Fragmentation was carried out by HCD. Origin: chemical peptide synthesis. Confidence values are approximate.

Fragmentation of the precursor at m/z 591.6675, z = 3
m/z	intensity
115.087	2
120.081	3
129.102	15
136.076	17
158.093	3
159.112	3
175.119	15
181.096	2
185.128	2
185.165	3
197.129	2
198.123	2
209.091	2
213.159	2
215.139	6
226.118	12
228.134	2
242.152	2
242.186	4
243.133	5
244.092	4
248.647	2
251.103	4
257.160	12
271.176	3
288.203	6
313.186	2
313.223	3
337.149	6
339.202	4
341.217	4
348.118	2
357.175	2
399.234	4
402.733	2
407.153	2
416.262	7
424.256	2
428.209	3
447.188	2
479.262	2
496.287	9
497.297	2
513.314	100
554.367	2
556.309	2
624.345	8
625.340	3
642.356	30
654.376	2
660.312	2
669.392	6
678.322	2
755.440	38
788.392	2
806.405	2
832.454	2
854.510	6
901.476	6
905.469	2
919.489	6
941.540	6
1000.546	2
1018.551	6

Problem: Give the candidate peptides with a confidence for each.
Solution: IKALQDYSVIEPQIR, confident, 98%

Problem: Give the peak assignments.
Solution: [(175.119, "y1"), (288.203, "y2"), (416.262, "y3"), (513.314, "y4"), (257.160, "y4^2"), (642.356, "y5"), (755.440, "y6"), (854.510, "y7"), (941.540, "y8"), (242.186, "b2"), (313.223, "b3"), (554.367, "b5"), (669.392, "b6"), (832.454, "b7"), (919.489, "b8"), (1018.551, "b9"), (158.093, "y1-NH3"), (271.176, "y2-NH3"), (399.234, "y3-NH3"), (496.287, "y4-NH3"), (248.647, "y4-NH3^2"), (624.345, "y5-H2O"), (901.476, "b8-H2O"), (1000.546, "b9-H2O"), (185.128, "int. AL"), (185.165, "int. VI-CO"), (198.123, "int. PQ-CO"), (213.159, "int. VI"), (215.139, "int. IE-CO"), (226.118, "int. PQ"), (243.133, "int. IE"), (244.092, "int. QD"), (251.103, "int. YS"), (313.186, "int. ALQ"), (339.202, "int. PQI"), (357.175, "int. LQD"), (407.153, "int. QDY"), (136.076, "Y immonium")]

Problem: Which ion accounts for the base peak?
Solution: The identity of the m/z 513.314 peak is y4: the last 4 residues (PQIR), charge 1+.

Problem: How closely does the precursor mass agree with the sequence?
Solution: Using the theoretical m/z of 591.6684, one obtains an error of -1.4 ppm.